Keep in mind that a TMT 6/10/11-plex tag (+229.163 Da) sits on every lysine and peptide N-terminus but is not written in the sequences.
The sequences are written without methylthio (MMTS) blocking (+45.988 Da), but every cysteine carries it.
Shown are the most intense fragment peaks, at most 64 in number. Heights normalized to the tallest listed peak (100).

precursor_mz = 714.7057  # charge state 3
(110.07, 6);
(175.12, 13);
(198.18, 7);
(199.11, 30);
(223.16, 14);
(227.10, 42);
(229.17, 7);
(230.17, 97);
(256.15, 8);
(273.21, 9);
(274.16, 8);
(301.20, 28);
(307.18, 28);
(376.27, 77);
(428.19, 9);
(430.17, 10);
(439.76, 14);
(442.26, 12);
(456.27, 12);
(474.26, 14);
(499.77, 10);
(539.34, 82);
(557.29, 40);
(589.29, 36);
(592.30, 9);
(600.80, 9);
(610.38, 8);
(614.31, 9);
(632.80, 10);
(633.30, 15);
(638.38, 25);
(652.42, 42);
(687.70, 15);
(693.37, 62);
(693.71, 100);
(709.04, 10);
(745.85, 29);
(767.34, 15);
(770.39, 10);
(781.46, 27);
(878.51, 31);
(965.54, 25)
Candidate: RSM(ox)VLDDDSPEIYK (firm)
Modifications: oxidation on M3
Formula: C87[13C]8H154N20[15N]2O31S
Precursor mass error: -5.9 ppm
Neutral mass: 2141.095 Da
Residues the ladder does not order: R1-D6
Peak identities:
tag ion: 230.17
y1: 376.27
y5 2+: 439.76
b2-NH3: 456.27
b6 2+: 474.26
y2: 539.34
b8 2+: 589.29
b9 2+: 632.80
b9 2+ isotope: 633.30
y3: 652.42
prec-CH4SO 3+: 693.37
prec-CH4SO 3+ isotope: 693.71
prec-NH3 3+: 709.04
b11 2+: 745.85
y4: 781.46
y5: 878.51
y6: 965.54

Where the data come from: The study's record names Mus musculus and Rattus norvegicus. Protease used: trypsin. Analysis was carried out on Q Exactive HF.